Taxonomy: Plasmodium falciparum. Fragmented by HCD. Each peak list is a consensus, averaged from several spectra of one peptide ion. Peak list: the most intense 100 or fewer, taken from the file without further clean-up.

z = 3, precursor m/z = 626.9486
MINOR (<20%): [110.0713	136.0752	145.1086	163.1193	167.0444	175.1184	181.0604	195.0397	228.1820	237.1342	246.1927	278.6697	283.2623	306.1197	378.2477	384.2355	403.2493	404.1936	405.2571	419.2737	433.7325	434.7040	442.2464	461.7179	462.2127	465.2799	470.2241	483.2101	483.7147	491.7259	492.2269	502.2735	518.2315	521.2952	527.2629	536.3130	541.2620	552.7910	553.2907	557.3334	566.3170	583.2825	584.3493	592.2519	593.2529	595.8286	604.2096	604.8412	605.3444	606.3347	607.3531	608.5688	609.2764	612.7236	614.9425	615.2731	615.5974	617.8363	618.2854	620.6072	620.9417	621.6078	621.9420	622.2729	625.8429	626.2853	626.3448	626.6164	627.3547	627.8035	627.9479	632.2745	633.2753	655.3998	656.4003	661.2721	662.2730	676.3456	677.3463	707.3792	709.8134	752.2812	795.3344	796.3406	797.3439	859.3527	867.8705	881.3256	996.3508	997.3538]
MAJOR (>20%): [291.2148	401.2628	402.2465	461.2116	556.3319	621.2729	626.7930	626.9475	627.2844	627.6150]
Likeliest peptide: (+144.10)-NSDMC(+57.02)EDNNVHQK(+144.10)
ID confidence: 99%
Modifications: an iTRAQ 4-plex tag on the N-terminus, carbamidomethylation on C5 and an iTRAQ 4-plex tag on K13
Molecular formula: C68[13C]6H119N23[15N]2O28S2
Calculated monoisotopic mass: 1877.8240 Da
Cleavages seen: 9 of 12
Peak annotations: precursor³⁺ (626.9475), y_3 (556.3319), precursor³⁺ 13C (627.2844), y_2-NH3 (402.2465), b_3 (461.2116), y_1 (291.2148), precursor³⁺ 13C2 (627.6150), precursor-NH3³⁺ (621.2729), y_2-H2O (401.2628), precursor-NH3³⁺ 13C (621.6078), b_4 (592.2519), y_2 (419.2737), precursor-NH3³⁺ 13C2 (621.9420), H immonium (110.0713), precursor-H2O³⁺ (620.9417), y_3 13C (557.3334), whole tag (145.1086), y_4 (655.3998), b_3 13C (462.2127), y_6²⁺ (442.2464), precursor³⁺ 13C3 (627.9479), b_5 (752.2812), b_7 (996.3508), b_6 (881.3256), y_2-NH3 13C (403.2493), precursor-NH3³⁺ 13C3 (622.2729), y_3²⁺ (278.6697), y_6-NH3²⁺ (433.7325), b_7 13C (997.3538), y_10²⁺ (709.8134), int(VH) (237.1342), y_4 13C (656.4003), b_4 13C (593.2529)